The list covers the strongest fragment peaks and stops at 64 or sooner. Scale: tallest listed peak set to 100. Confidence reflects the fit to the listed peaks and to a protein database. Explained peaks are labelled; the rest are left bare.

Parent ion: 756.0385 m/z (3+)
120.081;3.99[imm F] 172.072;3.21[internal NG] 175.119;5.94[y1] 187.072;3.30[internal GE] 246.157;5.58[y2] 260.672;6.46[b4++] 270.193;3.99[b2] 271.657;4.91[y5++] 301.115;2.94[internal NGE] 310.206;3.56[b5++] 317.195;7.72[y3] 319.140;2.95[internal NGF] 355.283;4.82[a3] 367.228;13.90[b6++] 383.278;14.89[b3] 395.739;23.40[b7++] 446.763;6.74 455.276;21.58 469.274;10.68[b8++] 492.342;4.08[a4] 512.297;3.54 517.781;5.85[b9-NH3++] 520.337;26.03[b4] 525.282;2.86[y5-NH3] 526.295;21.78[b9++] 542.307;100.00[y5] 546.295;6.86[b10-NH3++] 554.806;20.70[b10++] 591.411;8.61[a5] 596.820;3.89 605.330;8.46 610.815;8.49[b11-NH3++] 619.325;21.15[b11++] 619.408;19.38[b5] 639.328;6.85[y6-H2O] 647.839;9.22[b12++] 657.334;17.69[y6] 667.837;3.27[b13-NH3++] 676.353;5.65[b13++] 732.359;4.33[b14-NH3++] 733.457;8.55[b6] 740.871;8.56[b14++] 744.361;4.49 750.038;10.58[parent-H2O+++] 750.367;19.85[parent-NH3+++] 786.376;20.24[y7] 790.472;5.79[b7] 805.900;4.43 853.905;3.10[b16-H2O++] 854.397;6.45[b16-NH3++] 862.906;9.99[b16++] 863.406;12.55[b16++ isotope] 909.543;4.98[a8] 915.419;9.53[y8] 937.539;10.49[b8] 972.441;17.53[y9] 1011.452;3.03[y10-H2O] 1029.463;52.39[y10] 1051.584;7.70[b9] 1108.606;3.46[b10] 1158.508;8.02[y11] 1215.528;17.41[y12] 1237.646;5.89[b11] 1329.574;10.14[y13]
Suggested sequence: RILHVNGFNGEGGEEDPQAAR, 0.99
Modifications: none
Molecular formula: C95H148N32O33
Precursor mass error: +2.2 ppm
Precursor neutral mass: 2265.094 Da
Order not shown by the fragments: R1-I2, P17-Q18

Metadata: The sample was taken from Homo sapiens. Fragmentation type: HCD.